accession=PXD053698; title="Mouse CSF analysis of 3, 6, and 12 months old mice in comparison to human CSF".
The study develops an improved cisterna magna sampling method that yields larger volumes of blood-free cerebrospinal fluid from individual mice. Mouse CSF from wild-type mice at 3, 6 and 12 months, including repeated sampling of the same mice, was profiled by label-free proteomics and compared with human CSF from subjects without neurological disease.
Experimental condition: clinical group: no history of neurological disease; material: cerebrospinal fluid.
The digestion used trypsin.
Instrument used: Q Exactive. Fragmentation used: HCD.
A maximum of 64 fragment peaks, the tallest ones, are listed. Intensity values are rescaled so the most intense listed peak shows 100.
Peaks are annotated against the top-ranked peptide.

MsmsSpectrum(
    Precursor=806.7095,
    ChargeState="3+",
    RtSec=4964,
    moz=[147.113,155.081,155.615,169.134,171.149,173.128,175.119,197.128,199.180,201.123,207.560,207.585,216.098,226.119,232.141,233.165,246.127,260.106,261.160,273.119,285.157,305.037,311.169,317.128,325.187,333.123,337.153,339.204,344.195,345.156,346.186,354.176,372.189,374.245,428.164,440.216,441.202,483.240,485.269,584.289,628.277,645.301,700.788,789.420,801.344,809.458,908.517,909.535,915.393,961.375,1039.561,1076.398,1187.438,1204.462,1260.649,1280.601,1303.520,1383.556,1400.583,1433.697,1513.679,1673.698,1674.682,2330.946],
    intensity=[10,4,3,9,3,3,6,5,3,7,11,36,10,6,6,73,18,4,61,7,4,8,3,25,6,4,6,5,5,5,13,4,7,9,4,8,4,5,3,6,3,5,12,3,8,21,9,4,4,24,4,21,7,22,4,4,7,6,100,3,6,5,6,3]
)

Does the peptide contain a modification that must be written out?
Yes, it bears carbamidomethylation on C8, carbamidomethylation on C14 and carbamidomethylation on C16.

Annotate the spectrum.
{"y12": 1400.58, "a2": 233.17, "b2": 261.16, "GVC(cam) internal": 317.13, "y8": 961.38, "y10": 1204.46, "y9": 1076.40, "y3": 346.19, "y12 2+": 700.79, "SQ internal": 216.10, "b3": 374.25, "PV-CO internal": 169.13, "PVQD internal": 440.22, "y7": 801.34, "y11": 1303.52, "y10-NH3": 1187.44, "LS internal": 201.12, "SQGV internal": 372.19, "SQG internal": 273.12, "y5": 584.29, "y13": 1513.68, "y2": 232.14, "y12-NH3": 1383.56, "y1": 175.12, "PVQ internal": 325.19, "y14": 1673.70, "y4": 483.24, "PV internal": 197.13, "QGV internal": 285.16, "VC(cam) internal": 260.11, "y16 2+": 915.39, "LS-CO internal": 173.13}

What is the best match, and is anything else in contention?
FLLSQGVC(cam)IPVQDC(cam)GC(cam)THNGR
Estimated probability: 99%